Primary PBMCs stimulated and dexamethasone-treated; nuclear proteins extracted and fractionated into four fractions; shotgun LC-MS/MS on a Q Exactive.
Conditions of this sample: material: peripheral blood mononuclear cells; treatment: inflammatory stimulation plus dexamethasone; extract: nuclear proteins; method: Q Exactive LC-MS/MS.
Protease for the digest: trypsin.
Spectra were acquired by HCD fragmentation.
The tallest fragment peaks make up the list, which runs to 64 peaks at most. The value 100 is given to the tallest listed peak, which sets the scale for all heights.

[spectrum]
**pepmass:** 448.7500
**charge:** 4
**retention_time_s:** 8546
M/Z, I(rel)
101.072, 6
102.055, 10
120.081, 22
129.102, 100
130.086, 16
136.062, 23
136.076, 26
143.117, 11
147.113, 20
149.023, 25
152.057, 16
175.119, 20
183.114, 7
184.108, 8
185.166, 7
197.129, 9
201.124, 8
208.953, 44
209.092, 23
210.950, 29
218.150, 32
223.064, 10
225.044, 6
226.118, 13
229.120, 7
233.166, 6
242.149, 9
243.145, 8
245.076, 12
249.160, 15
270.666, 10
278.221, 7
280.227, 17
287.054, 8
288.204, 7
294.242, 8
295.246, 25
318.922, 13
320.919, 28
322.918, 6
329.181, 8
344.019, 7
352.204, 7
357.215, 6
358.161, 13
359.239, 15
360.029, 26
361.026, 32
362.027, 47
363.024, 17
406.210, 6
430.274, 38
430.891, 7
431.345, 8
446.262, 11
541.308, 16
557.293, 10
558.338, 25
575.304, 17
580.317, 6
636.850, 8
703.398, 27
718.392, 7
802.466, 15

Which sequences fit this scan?
IN[+0.9840]KYLDEIVKEVEAK, 0.99

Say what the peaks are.
147.113 y1, 218.150 y2, 446.262 y4, 575.304 y5, 703.398 y6, 352.204 y6++, 802.466 y7, 580.317 y10++, 636.850 y11++, 718.392 y12++, 229.120 b2, 357.215 b3, 129.102 y1-H2O, 130.086 y1-NH3, 329.181 y3-H2O, 557.293 y5-H2O, 201.124 a2, 358.161 int LDE, 102.055 immonium E, 136.076 immonium Y